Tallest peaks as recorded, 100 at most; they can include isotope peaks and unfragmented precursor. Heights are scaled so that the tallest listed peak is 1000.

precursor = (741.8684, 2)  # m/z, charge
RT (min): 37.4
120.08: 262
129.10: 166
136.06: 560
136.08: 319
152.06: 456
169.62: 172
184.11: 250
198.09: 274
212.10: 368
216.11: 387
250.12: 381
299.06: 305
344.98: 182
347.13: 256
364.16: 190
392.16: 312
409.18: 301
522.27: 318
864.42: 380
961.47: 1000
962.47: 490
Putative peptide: [Delta:H(2)C(2)]-NGPNLPPSSQFNGK
Reliability: less likely
Assignments:
y(8) 864.42
y(9) +P 961.47
b(2) +[Delta:H(2)C(2)]-NG 198.09
b(4) +PN 409.18
b(5) +L 522.27
y(1)-H2O 129.10
b(4)-NH3 392.16
internal-PN-CO 184.11
internal-PN 212.10
immonium F 120.08
y(9) 13C 962.47

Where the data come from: enzyme=trypsin. Mass spectrometer used: Q Exactive HF.